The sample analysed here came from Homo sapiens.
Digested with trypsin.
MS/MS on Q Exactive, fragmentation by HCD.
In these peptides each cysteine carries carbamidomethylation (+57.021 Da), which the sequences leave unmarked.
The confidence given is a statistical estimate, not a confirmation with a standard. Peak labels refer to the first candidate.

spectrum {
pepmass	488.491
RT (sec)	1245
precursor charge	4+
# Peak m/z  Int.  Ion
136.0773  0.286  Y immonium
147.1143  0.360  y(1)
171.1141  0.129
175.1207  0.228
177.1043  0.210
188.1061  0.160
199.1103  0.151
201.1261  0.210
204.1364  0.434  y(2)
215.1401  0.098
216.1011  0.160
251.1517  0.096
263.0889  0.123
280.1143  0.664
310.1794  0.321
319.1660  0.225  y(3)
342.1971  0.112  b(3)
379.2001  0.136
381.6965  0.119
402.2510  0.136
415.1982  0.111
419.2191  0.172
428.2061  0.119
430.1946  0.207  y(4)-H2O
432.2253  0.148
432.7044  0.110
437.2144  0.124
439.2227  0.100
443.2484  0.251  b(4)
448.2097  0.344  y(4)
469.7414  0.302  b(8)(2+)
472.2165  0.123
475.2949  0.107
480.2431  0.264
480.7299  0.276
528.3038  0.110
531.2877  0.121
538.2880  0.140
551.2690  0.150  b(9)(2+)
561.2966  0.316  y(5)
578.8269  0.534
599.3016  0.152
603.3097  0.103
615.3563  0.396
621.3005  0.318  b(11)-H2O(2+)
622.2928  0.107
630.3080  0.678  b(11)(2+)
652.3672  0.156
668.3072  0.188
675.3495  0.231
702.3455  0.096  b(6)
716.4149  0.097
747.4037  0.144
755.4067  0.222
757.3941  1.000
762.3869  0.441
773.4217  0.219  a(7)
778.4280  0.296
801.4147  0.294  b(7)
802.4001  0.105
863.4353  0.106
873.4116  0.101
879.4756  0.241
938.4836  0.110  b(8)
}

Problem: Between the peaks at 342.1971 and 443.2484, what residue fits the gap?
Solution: The difference is 101.0513, which corresponds to threonine (T), residue mass 101.0477.

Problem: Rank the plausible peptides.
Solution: RGQTCVVHYTGMLEDGK
Conf.: 99%